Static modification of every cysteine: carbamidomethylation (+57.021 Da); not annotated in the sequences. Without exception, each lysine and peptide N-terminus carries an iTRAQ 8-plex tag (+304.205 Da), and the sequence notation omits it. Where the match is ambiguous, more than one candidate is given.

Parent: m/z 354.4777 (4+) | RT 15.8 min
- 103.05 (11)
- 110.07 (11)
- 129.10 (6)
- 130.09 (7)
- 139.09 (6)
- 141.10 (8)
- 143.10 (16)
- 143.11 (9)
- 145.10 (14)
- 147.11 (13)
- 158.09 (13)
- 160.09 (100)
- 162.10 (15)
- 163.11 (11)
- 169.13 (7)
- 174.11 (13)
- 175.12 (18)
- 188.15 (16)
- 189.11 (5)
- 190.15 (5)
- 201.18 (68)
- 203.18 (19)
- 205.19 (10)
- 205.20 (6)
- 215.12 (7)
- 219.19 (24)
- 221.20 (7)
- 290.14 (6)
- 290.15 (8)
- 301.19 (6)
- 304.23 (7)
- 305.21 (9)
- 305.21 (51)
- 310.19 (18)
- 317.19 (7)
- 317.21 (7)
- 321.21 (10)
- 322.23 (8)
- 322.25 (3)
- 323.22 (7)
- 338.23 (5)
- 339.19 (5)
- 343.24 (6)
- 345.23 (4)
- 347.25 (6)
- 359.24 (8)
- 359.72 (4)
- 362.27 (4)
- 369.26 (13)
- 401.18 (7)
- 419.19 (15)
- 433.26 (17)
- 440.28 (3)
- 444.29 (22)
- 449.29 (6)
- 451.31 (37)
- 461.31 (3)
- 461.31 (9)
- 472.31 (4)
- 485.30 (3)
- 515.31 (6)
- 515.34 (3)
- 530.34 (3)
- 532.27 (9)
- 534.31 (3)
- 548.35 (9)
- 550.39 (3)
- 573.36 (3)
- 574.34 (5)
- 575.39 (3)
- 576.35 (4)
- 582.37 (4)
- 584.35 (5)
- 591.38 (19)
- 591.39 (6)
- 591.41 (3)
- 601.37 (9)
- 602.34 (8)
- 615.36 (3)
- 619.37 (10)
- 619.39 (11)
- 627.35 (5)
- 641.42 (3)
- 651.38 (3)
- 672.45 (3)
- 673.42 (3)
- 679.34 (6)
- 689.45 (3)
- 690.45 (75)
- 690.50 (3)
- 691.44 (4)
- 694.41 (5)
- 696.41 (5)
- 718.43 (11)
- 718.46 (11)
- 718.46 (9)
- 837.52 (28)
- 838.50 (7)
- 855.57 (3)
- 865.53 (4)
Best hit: RASVFVK
Assignment confidence: 0.90
Other candidates: none in contention
Molecular formula: C51[13C]14H111N17[15N]2O15; Monoisotopic mass: 1413.8917 Da; Mass error: -7.1 ppm; Matched intensity: 21%; Cleavages seen: 5 of 6; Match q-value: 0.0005; From protein: Hsc70-interacting protein (St13, Q99L47); Protein positions: 153-159; Protein's organism: Mus musculus; Residues the ladder does not order: A2-S3
Fragment assignments: 301.19 is b(3)-H2O^2+ | 310.19 is b(3)^2+ | 433.26 is b(5)^2+ | 451.31 is y(1) | 461.31 is b(1) | 550.39 is y(2) | 591.39 is a(3) | 601.37 is b(3)-H2O | 619.37 is b(3) | 690.45 is a(4) | 718.46 is b(4) | 837.52 is a(5) | 865.53 is b(5)

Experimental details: Organism: Mus musculus. The sample: material: cultured fibroblast cells; time: 24 h treatment; medium: DMEM with 10% fetal bovine serum; mixed in run: normal NIH-3T3 and Ras-transformed NIH-3T3 cells treated with vehicle (DMSO), geldanamycin, PU-H71 or pochoxime A. Enzyme: trypsin. Instrument = TripleTOF 5600.